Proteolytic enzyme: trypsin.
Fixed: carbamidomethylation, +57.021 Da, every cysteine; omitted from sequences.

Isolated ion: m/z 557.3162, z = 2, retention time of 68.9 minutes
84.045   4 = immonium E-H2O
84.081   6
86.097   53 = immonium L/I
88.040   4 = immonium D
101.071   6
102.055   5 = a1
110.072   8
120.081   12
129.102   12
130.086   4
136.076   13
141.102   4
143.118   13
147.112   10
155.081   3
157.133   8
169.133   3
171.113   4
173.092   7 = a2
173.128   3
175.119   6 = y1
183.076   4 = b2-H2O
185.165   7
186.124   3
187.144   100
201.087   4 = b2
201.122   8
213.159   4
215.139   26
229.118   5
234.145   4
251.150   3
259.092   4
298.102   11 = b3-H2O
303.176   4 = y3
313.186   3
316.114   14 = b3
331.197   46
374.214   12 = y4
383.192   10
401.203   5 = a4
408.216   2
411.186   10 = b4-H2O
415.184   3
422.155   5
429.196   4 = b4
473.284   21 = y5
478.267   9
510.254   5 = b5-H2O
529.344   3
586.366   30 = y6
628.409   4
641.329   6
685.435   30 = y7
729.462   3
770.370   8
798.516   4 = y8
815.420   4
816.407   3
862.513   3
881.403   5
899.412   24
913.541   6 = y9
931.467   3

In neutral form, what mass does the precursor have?
1112.618 Da; that is (m/z − 1.00728) times 2.

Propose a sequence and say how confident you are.
EADIVIVAAGR 0.99
Probable co-eluting peptide: TLEEYFPSK, charge 2, m/z 557.28; its peaks: 147.11 is y1; 215.14 is b2; 234.15 is y2; 331.20 is y3; 478.27 is y4; 641.33 is y5; 770.37 is y6; 899.41 is y7